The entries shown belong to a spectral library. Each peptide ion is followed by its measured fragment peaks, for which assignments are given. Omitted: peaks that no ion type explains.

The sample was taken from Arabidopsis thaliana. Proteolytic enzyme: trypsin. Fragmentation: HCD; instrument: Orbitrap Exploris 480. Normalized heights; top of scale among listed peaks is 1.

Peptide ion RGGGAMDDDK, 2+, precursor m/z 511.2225
```text
129.102 : 0.51 [y1-H2O],
130.086 : 0.39 [y1-NH3],
147.113 : 0.55 [y1],
231.061 : 0.07 [int DD],
244.130 : 0.05 [y2-H2O],
245.114 : 0.04 [y2-NH3],
262.140 : 0.79 [y2],
323.139 : 0.04 [b7++],
377.167 : 0.20 [y3],
399.212 : 0.17 [b5],
492.195 : 0.07 [y4],
502.218 : 0.07 [parent-H2O++],
502.257 : 0.17 [a6],
502.708 : 0.07 [parent-NH3++],
530.250 : 0.26 [b6],
628.252 : 0.12 [b7-NH3],
645.278 : 0.53 [b7],
743.280 : 0.14 [b8-NH3],
760.305 : 1.00 [b8],
858.304 : 0.07 [b9-NH3],
865.334 : 0.04 [y9],
875.332 : 0.60 [b9]
```
Assignment confidence: 0.99

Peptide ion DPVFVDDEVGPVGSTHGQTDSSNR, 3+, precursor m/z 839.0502
```text
120.081 : 0.11 [imm. F],
169.134 : 0.17 [int PV-CO],
175.119 : 0.07 [y1],
185.093 : 0.30 [a2],
197.129 : 0.14 [int PV],
213.087 : 0.55 [b2],
219.150 : 0.13 [int VF-CO],
231.062 : 0.04 [int DD],
245.078 : 0.04 [int DE],
247.145 : 0.11 [int VF],
284.160 : 0.07 [a3],
294.145 : 0.12 [b3-H2O],
312.156 : 0.92 [b3],
330.130 : 0.06 [int VDD],
344.197 : 0.09 [int PVF],
360.104 : 0.15 [int DDE],
362.173 : 0.05 [int FVD],
431.230 : 0.11 [a4],
459.175 : 0.14 [int VDDE],
459.225 : 0.46 [b4],
463.227 : 0.35 [y4],
501.225 : 0.05 [y9++],
530.297 : 0.05 [a5],
558.293 : 0.19 [b5],
578.252 : 0.10 [y5],
595.265 : 0.05 [y11++],
623.775 : 0.26 [y12++],
673.317 : 0.05 [b6],
679.301 : 0.14 [y6],
713.327 : 0.05 [y14-NH3++],
721.836 : 0.42 [y14++],
741.340 : 0.09 [y15-H2O++],
741.839 : 0.10 [y15-NH3++],
750.347 : 1.00 [y15++],
799.880 : 0.31 [y16++],
807.363 : 0.07 [y7],
855.394 : 0.08 [y17-H2O++],
855.899 : 0.09 [y17-H2O++ 13C],
864.387 : 0.57 [y8],
917.388 : 0.07 [b8],
921.916 : 0.25 [y18++],
970.423 : 0.06 [y19-H2O++],
970.923 : 0.10 [y19-NH3++],
979.430 : 0.47 [y19++],
1001.442 : 0.26 [y9],
1028.964 : 0.45 [y20++],
1093.488 : 0.05 [y21-H2O++],
1102.496 : 0.57 [y10],
1152.032 : 0.07 [y22++],
1189.519 : 0.14 [y11],
1246.543 : 0.42 [y12],
1345.621 : 0.05 [y13],
1442.663 : 0.23 [y14],
1482.661 : 0.05 [y15-NH3],
1499.685 : 0.43 [y15],
1598.755 : 0.05 [y16]
```
Assignment confidence: 0.99

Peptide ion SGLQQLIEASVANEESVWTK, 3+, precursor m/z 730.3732
```text
129.103 : 0.59 [y1-H2O],
130.087 : 0.28 [y1-NH3],
147.113 : 1.00 [y1],
159.092 : 0.45 [imm. W],
248.162 : 0.56 [y2],
258.145 : 0.25 [b3],
316.151 : 0.63 [int ESV],
386.207 : 0.22 [b4],
434.241 : 0.48 [y3],
445.193 : 0.30 [int EESV],
502.233 : 0.23 [int ESVW],
610.322 : 0.21 [b6-NH3],
620.342 : 0.34 [y5],
627.349 : 0.52 [b6],
740.432 : 0.48 [b7],
749.385 : 0.34 [y6],
992.477 : 0.44 [y8],
1009.537 : 0.21 [b10-H2O],
1046.490 : 0.29 [y9-NH3],
1063.512 : 0.79 [y9]
```
Assignment confidence: 0.99

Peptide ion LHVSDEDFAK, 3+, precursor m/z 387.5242
```text
120.081 : 0.66 [imm. F],
129.103 : 0.54 [y1-H2O],
130.087 : 0.40 [y1-NH3],
147.113 : 0.65 [y1],
183.114 : 0.14 [y3++],
200.140 : 0.09 [y2-H2O],
201.124 : 1.00 [y2-NH3],
209.140 : 0.04 [int HV-CO],
218.151 : 0.57 [y2],
223.156 : 0.12 [a2],
235.109 : 0.21 [int DF-CO],
237.136 : 0.08 [int HV],
245.078 : 0.05 [int DE],
251.151 : 0.90 [b2],
263.104 : 0.10 [int DF],
350.220 : 0.43 [b3],
365.219 : 0.35 [y3],
419.242 : 0.10 [b4-H2O],
437.253 : 0.11 [b4],
439.195 : 0.07 [int HVSD],
480.247 : 0.36 [y4],
534.269 : 0.10 [b5-H2O],
552.279 : 0.35 [b5],
591.279 : 0.10 [y5-H2O],
609.290 : 0.07 [y5],
653.326 : 0.04 [a6],
681.322 : 0.08 [b6],
796.352 : 0.05 [b7]
```
Assignment confidence: 0.99